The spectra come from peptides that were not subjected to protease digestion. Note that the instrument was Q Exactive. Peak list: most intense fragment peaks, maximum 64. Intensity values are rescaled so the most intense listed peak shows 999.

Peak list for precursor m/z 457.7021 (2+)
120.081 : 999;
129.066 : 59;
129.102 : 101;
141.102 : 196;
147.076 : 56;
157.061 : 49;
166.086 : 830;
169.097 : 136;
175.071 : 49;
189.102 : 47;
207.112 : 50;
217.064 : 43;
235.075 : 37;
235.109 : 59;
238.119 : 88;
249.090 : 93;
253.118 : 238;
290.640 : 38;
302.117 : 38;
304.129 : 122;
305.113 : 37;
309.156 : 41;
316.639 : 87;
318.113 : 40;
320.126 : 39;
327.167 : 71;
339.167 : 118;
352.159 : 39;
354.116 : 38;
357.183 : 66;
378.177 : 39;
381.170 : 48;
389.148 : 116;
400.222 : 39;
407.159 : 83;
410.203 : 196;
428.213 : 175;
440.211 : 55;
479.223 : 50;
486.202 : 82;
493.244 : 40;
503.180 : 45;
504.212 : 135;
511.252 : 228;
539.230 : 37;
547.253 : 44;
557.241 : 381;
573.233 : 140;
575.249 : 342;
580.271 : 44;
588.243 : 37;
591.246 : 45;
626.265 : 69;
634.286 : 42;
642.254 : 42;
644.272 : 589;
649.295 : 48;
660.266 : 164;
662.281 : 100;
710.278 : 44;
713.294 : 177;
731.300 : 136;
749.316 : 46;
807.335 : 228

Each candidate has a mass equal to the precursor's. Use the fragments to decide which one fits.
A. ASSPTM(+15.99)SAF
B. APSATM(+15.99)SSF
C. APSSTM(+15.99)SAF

Answer: B
Matched b and y ion counts: 3 for A, 8 for B and 4 for C.

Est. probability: 99%
Ion assignments: imm F at 120.081; a2 at 141.102; internal-SS-CO at 147.076; internal-SS-H2O at 157.061; y1 at 166.086; b2 at 169.097; internal-SS at 175.071; internal-M(+15.99)S-H2O at 217.064; internal-M(+15.99)S at 235.075; y2-H2O at 235.109; b3-H2O at 238.119; internal-TM(+15.99) at 249.090; y2 at 253.118; internal-ATM(+15.99)-H2O at 302.117; b4-H2O at 309.156; internal-ATM(+15.99) at 320.126; b4 at 327.167; a5 at 400.222; internal-SATM(+15.99) at 407.159; b5-H2O at 410.203; b5 at 428.213; internal-PSATM(+15.99) at 504.212; b6-CH4SO at 511.252; a6 at 547.253; b6-H2O at 557.241; b6 at 575.249; internal-PSATM(+15.99)S at 591.246; a7 at 634.286; b7-H2O at 644.272; b7 at 662.281; b8-H2O at 731.300; b8 at 749.316